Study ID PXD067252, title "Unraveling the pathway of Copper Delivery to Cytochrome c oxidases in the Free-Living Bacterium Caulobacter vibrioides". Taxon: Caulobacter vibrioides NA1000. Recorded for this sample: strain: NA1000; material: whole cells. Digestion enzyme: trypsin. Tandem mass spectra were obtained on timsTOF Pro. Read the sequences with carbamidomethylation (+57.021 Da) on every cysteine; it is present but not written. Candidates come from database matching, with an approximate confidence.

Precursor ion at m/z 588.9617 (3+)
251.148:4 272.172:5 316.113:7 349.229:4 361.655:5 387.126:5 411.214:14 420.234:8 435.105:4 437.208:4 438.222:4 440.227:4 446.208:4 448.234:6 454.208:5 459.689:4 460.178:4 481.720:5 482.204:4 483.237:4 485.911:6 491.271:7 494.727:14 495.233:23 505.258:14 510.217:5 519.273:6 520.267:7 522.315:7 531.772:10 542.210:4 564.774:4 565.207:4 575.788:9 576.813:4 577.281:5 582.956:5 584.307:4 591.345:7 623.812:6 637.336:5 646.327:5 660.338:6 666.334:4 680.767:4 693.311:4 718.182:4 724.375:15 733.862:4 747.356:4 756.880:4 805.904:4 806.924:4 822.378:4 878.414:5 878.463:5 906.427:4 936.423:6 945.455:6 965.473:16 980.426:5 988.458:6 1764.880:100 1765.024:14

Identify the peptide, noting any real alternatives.
  GPVGHAPSPSGPSDHLPR 99%

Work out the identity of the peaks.
y2+ at 272.172, y7++ at 411.214, a5+ at 420.234, b5+ at 448.234, y9++ at 483.237, a6+ at 491.271, b6+ at 519.273, y4+ at 522.315, y10++ at 531.772, b13++ at 564.774, prec-H2O+++ at 582.956, y12++ at 623.812, y5+ at 637.336, y6+ at 724.375, b16++ at 747.356, y16++ at 805.904, y8+ at 878.463, y9+ at 965.473, prec+ at 1764.880

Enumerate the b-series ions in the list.
b5, b6, b13 and b16.

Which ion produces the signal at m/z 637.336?
Identity of m/z 637.336: y5+ - the last 5 residues (DHLPR), charge 1+.